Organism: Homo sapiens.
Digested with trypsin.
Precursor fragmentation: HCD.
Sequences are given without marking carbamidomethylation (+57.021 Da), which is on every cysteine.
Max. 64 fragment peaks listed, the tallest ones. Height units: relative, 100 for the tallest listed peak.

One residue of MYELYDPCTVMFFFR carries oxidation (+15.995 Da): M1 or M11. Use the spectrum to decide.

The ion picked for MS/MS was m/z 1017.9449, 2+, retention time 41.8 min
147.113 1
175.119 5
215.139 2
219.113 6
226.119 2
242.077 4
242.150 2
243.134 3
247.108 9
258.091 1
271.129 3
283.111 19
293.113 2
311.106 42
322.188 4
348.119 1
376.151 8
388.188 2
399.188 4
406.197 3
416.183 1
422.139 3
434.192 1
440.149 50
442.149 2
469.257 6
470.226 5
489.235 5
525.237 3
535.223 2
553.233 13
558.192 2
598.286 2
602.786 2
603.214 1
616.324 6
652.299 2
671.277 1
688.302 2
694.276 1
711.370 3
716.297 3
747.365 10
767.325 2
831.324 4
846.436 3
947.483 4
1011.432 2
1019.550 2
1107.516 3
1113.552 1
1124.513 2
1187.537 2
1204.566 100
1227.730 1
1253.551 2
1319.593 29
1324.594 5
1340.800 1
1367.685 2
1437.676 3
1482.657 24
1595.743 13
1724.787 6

Ion(s) b2 at 311.106, b3 at 440.149 and y9 at 1204.566: match for M1, no match for M11. Site = M1; peptide = M[+15.9949]YELYDPCTVMFFFR.

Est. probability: 0.99
Peak labels: y9 1204.566, b3 440.149, b2 311.106, y10 1319.593, y11 1482.657, a2 283.111, b4 553.233, y12 1595.743, y5 747.365, b2-CH4SO 247.108, b3-CH4SO 376.151, y4 616.324, y13 1724.787, y3 469.257, y1 175.119, b4-CH4SO 489.235, b6 831.324, y7 947.483, y2 322.188, y6 846.436, int EL 243.134, int YEL 406.197, y8 1107.516, b5 716.297, b3-H2O 422.139, a4 525.237, b4-H2O 535.223, y9^2 602.786, y9-NH3 1187.537, b6-CH4SO 767.325, b5-CH4SO 652.299, int YE 293.113, int EL-CO 215.139, a5 688.302, int YEL-H2O 388.188, int PC 258.091